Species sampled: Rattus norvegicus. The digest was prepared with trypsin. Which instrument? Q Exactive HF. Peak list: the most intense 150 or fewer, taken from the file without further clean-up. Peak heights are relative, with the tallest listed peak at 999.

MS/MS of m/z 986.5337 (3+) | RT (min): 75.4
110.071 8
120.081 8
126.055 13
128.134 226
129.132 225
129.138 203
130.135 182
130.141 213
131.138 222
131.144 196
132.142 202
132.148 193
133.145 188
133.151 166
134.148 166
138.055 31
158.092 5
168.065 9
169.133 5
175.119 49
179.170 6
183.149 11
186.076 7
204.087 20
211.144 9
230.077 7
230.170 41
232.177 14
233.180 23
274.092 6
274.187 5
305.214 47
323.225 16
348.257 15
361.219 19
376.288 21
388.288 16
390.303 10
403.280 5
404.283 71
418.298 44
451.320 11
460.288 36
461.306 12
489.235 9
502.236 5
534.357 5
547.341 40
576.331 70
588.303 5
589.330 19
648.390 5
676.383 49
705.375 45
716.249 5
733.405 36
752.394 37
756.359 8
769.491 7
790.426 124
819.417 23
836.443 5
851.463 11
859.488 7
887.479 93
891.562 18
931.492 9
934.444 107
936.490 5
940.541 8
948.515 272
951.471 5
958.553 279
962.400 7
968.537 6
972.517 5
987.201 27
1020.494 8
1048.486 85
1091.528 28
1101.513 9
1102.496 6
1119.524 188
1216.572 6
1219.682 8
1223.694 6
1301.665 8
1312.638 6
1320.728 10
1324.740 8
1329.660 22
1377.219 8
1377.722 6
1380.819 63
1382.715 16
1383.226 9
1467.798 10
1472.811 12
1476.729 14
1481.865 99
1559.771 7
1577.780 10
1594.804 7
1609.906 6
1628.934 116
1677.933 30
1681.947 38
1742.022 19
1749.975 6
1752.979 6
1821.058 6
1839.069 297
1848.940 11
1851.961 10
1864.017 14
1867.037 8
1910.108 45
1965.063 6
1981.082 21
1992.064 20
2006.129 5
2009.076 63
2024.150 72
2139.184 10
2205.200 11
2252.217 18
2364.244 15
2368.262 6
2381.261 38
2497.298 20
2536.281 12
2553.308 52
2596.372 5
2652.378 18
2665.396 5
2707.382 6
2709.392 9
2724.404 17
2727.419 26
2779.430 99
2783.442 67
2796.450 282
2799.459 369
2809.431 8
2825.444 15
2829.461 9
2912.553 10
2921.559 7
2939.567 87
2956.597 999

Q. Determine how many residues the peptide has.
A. A total of 21 residues.

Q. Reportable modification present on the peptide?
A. Modified: yes (a TMTpro tag on the N-terminus and a TMTpro tag on K13).

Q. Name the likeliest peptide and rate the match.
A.
- [+304.2071]-VGDENDNAPLFTK[+304.2071]PVYEVSVR	very strong

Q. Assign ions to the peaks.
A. imm F (120.081); reporter ion (128.134); reporter ion (129.132); reporter ion (129.138); reporter ion (130.135); reporter ion (130.141); reporter ion (131.138); reporter ion (131.144); reporter ion (132.142); reporter ion (132.148); reporter ion (133.145); reporter ion (133.151); reporter ion (134.148); y1-17 (158.092); y1 (175.119); y2 (274.187); cleaved tag (305.214); y3 (361.219); a1 (376.288); b1 (404.283); y4 (460.288); b2 (461.306); int PVYE (489.235); b3 (576.331); int PVYEV (588.303); y5 (589.330); b4 (705.375); y6 (752.394); b5 (819.417); y7 (851.463); int PLFTK[+304.2071] (891.562); y8-17 (931.492); b6 (934.444); y8 (948.515); a7 (1020.494); b7 (1048.486); a8 (1091.528); b8-18 (1101.513); b8-17 (1102.496); b8 (1119.524); b9 (1216.572); a10 (1301.665); b10-17 (1312.638); b10 (1329.660); y9 (1380.819); b11 (1476.729); y10 (1481.865); b12-18 (1559.771); b12 (1577.780); y11 (1628.934); y12 (1742.022); y13-18 (1821.058); y13 (1839.069); y14 (1910.108); b13-18 (1992.064); y15-18 (2006.129); y15 (2024.150); y16 (2139.184); y18-18 (2364.244); y19 (2497.298); y20-18 (2536.281)

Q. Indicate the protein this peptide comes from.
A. Protocadherin-8 (Pcdh8, D3ZE55), residues 487 to 507.